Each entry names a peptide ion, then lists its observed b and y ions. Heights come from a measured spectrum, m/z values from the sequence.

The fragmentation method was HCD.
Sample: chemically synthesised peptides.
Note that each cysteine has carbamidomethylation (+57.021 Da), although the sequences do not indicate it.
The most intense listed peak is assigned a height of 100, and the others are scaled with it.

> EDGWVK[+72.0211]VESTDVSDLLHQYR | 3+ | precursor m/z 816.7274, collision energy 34
<pre>
175.119 / 58 = y1
245.077 / 12 = b2
302.098 / 23 = b3
302.154 / 7 = y4^2+
338.182 / 26 = y2
466.241 / 45 = y3
488.178 / 21 = b4
516.267 / 19 = y8^2+
603.300 / 77 = y4
623.315 / 9 = y10^2+
716.384 / 36 = y5
717.355 / 11 = y12^2+
781.876 / 33 = y13^2+
829.468 / 41 = y6
831.410 / 21 = y14^2+
931.468 / 26 = y15^2+
944.495 / 28 = y7
1031.527 / 100 = y8
1130.595 / 35 = y9
1245.622 / 36 = y10
1346.670 / 23 = y11
1433.702 / 62 = y12
1562.745 / 37 = y13
1661.813 / 22 = y14
</pre>

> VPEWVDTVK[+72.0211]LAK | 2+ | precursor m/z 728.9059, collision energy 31
<pre>
147.113 / 35 = y1
197.128 / 55 = b2
218.150 / 30 = y2
326.171 / 52 = b3
331.234 / 23 = y3
366.237 / 1 = y6^2+
512.250 / 43 = b4
531.350 / 35 = y4
563.793 / 5 = b9^2+
566.324 / 5 = y9^2+
611.319 / 12 = b5
630.419 / 14 = y5
630.845 / 1 = y10^2+
655.853 / 1 = b11^2+
679.372 / 100 = y11^2+
726.346 / 5 = b6
731.466 / 35 = y6
827.393 / 3 = b7
846.493 / 94 = y7
926.462 / 5 = b8
945.562 / 85 = y8
1126.578 / 5 = b9
1131.641 / 91 = y9
1239.662 / 2 = b10
1260.683 / 47 = y10
1357.736 / 11 = y11
</pre>

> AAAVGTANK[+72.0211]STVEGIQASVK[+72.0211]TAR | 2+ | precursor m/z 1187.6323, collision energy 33
<pre>
143.081 / 15 = b2
175.119 / 42 = y1
214.119 / 66 = b3
246.156 / 20 = y2
313.187 / 11 = b4
347.204 / 35 = y3
471.256 / 13 = b6
547.320 / 45 = y4
646.388 / 18 = y5
656.336 / 9 = b8
733.420 / 38 = y6
804.457 / 45 = y7
856.452 / 19 = b9
932.516 / 69 = y8
1045.600 / 27 = y9
1102.621 / 100 = y10
1231.664 / 91 = y11
1330.733 / 33 = y12
1431.780 / 41 = y13
1518.812 / 74 = y14
1832.971 / 17 = y16
</pre>

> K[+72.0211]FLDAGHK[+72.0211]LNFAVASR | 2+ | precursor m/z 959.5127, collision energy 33
<pre>
175.119 / 28 = y1
262.151 / 17 = y2
333.188 / 42 = y3
348.192 / 59 = b2
432.257 / 20 = y4
461.276 / 33 = b3
503.294 / 29 = y5
521.272 / 2 = b8^2+
576.303 / 19 = b4
607.836 / 19 = y10^2+
634.835 / 4 = b10^2+
636.346 / 8 = y11^2+
647.340 / 2 = b5
650.362 / 29 = y6
671.865 / 17 = y12^2+
704.361 / 4 = b6
708.370 / 2 = b11^2+
729.378 / 11 = y13^2+
764.405 / 61 = y7
785.920 / 19 = y14^2+
841.420 / 29 = b7
859.455 / 19 = y15^2+
877.489 / 95 = y8
1041.536 / 20 = b8
1077.605 / 100 = y9
1154.620 / 12 = b9
1214.664 / 43 = y10
1268.663 / 8 = b10
1271.686 / 88 = y11
1342.723 / 63 = y12
1415.732 / 5 = b11
1457.750 / 59 = y13
1486.769 / 6 = b12
1570.834 / 35 = y14
1585.837 / 5 = b13
1656.874 / 2 = b14
1717.902 / 2 = y15
</pre>

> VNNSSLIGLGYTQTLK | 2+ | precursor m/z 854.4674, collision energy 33
<pre>
147.113 / 8 = y1
214.119 / 22 = b2
260.197 / 4 = y2
328.162 / 10 = b3
361.245 / 13 = y3
415.194 / 6 = b4
489.303 / 8 = y4
502.226 / 2 = b5
590.351 / 20 = y5
615.310 / 4 = b6
728.394 / 1 = b7
753.414 / 7 = y6
785.415 / 1 = b8
810.436 / 43 = y7
923.520 / 15 = y8
980.541 / 100 = y9
1093.625 / 47 = y10
1206.709 / 18 = y11
1293.741 / 15 = y12
1380.773 / 8 = y13
1494.816 / 3 = y14
</pre>

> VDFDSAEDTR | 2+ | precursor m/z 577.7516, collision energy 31
<pre>
175.119 / 100 = y1
215.103 / 60 = b2
276.167 / 81 = y2
362.171 / 2 = b3
391.194 / 7 = y3
397.170 / 2 = y7^2+
470.704 / 2 = y8^2+
520.236 / 11 = y4
591.273 / 25 = y5
635.267 / 1 = b6
678.305 / 71 = y6
793.332 / 57 = y7
940.401 / 50 = y8
980.384 / 1 = b9
1055.428 / 35 = y9
</pre>

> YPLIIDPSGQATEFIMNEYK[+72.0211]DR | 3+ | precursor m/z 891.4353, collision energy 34
<pre>
175.119 / 46 = y1
261.123 / 12 = b2
290.146 / 18 = y2
374.207 / 17 = b3
487.292 / 15 = b4
490.262 / 22 = y3
600.376 / 24 = b5
653.325 / 44 = y4
715.403 / 38 = b6
782.368 / 21 = y5
812.455 / 4 = b7
896.411 / 82 = y6
899.487 / 20 = b8
956.509 / 7 = b9
1027.451 / 100 = y7
1084.567 / 18 = b10
1140.535 / 46 = y8
1155.604 / 15 = b11
1287.604 / 34 = y9
1385.695 / 20 = b13
1416.646 / 15 = y10
1517.694 / 11 = y11
1532.763 / 4 = b14
1588.731 / 5 = y12
</pre>

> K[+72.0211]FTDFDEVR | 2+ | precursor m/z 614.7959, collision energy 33
<pre>
175.119 / 22 = y1
274.187 / 18 = y2
348.192 / 15 = b2
403.230 / 16 = y3
449.239 / 11 = b3
518.257 / 6 = y4
564.266 / 2 = b4
665.325 / 35 = y5
780.352 / 24 = y6
881.400 / 100 = y7
1028.468 / 38 = y8
</pre>

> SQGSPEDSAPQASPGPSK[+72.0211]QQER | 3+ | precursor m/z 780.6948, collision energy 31
<pre>
175.119 / 62 = y1
216.098 / 38 = b2
273.119 / 5 = b3
304.162 / 7 = y2
360.151 / 15 = b4
432.220 / 14 = y3
472.743 / 29 = y7^2+
549.781 / 66 = y9^2+
560.279 / 27 = y4
586.247 / 8 = b6
593.297 / 19 = y10^2+
701.274 / 9 = b7
741.371 / 42 = y13^2+
760.395 / 4 = y5
847.427 / 8 = y6
859.343 / 26 = b9
944.480 / 28 = y7
956.396 / 1 = b10
1001.501 / 20 = y8
1062.993 / 3 = y20^2+
1098.554 / 100 = y9
1155.491 / 1 = b12
1185.586 / 12 = y10
1242.523 / 7 = b13
1256.623 / 11 = y11
1384.682 / 4 = y12
</pre>

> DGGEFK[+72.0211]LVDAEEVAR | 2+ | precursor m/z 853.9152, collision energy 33
<pre>
173.056 / 6 = b2
175.119 / 31 = y1
230.077 / 17 = b3
345.224 / 6 = y3
359.120 / 15 = b4
474.267 / 11 = y4
506.188 / 5 = b5
603.310 / 7 = y5
674.347 / 30 = y6
706.304 / 13 = b6
789.374 / 65 = y7
819.388 / 7 = b7
888.442 / 89 = y8
1001.526 / 100 = y9
1201.642 / 48 = y10
1348.711 / 21 = y11
</pre>

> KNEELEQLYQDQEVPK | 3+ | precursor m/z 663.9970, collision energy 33
<pre>
147.113 / 23 = y1
243.145 / 4 = b2
244.166 / 100 = y2
343.234 / 10 = y3
372.182 / 9 = b6^2+
372.188 / 9 = b3
436.211 / 3 = b7^2+
472.277 / 5 = y4
492.753 / 2 = b8^2+
501.230 / 14 = b4
503.746 / 3 = y8^2+
600.335 / 10 = y5
614.314 / 31 = b5
715.362 / 31 = y6
743.357 / 30 = b6
843.421 / 42 = y7
871.416 / 56 = b7
984.500 / 30 = b8
1006.484 / 36 = y8
1119.568 / 9 = y9
1147.563 / 7 = b9
</pre>

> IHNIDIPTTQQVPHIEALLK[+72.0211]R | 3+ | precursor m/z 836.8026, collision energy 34
<pre>
175.119 / 15 = y1
251.150 / 47 = b2
365.193 / 28 = b3
375.235 / 3 = y2
478.277 / 5 = b4
488.319 / 5 = y3
503.272 / 1 = b9^2+
526.317 / 4 = y8^2+
574.843 / 12 = y9^2+
593.304 / 23 = b5
601.403 / 2 = y4
624.377 / 1 = y10^2+
672.440 / 8 = y5
706.388 / 21 = b6
752.436 / 3 = y12^2+
801.483 / 13 = y6
802.960 / 2 = y13^2+
853.483 / 1 = y14^2+
902.010 / 30 = y15^2+
904.489 / 2 = b8
914.567 / 16 = y7
958.552 / 5 = y16^2+
1016.065 / 2 = y17^2+
1051.626 / 7 = y8
1072.607 / 3 = y18^2+
1129.629 / 3 = y19^2+
1133.595 / 2 = b10
1148.679 / 100 = y9
1247.747 / 13 = y10
1360.722 / 2 = b12
1375.806 / 7 = y11
1503.864 / 5 = y12
1803.012 / 12 = y15
</pre>

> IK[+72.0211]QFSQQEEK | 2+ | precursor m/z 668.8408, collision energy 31
<pre>
147.113 / 17 = y1
276.155 / 20 = y2
314.207 / 100 = b2
331.161 / 1 = y5^2+
338.687 / 1 = b5^2+
374.677 / 1 = y6^2+
402.716 / 1 = b6^2+
405.198 / 12 = y3
442.266 / 29 = b3
448.211 / 1 = y7^2+
512.241 / 1 = y8^2+
531.267 / 1 = b8^2+
533.257 / 19 = y4
589.334 / 5 = b4
612.299 / 28 = y9^2+
661.315 / 12 = y5
676.366 / 1 = b5
748.347 / 56 = y6
895.416 / 82 = y7
932.484 / 1 = b7
1023.474 / 90 = y8
1061.526 / 1 = b8
1190.569 / 1 = b9
1223.590 / 16 = y9
</pre>